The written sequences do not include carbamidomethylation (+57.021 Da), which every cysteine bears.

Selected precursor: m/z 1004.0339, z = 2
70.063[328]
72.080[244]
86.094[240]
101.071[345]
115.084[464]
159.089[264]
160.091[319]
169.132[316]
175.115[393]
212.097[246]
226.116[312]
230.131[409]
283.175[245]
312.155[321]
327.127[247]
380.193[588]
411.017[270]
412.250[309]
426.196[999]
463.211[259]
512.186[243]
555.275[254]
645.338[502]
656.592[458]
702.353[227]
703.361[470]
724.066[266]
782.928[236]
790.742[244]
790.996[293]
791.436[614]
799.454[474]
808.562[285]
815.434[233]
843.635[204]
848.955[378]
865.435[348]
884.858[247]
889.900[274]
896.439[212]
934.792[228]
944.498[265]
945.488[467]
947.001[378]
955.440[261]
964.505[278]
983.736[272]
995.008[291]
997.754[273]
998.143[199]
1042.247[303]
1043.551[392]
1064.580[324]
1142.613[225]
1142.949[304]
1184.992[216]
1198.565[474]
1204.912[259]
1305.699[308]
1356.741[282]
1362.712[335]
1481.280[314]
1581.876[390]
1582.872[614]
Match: GGPVDPQTLVVELGPMEIR 99%
Modifications: none
Chemical formula: C88H147N23O28S
Calculated mass: 2006.0507 Da
Precursor mass error: +1.3 ppm
Explained intensity: 43%
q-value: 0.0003
Order not shown by the fragments: P3-V4, P6-Q7, T8-L9, P15-I18
Matched peaks: 175.115 is y1; 645.338 is y5; 702.353 is y6; 815.434 is y7; 944.498 is y8; 1043.551 is y9; 1142.613 is y10; 1356.741 is y12; 1581.876 is y14; 791.436 is y14²⁺; 848.955 is y15²⁺; 947.001 is y17²⁺; 426.196 is b5; 865.435 is b9; 964.505 is b10; 1305.699 is b13; 1362.712 is b14; 782.928 is y14-NH3²⁺; 995.008 is prec-H2O²⁺; 312.155 is int PVD; 70.063 is immonium P; 72.080 is immonium V; 86.094 is immonium L/I; 101.071 is immonium Q; 1582.872 is y14 iso1

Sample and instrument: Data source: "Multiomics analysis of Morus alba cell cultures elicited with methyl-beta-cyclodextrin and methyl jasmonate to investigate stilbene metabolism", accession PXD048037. Species of origin: Morus alba. Sample details: material: suspension culture cells; extract: total protein, phenol extraction, tryptic digest. Protease used: trypsin. Which instrument and fragmentation? 6550 iFunnel Q-TOF LC/MS and CID.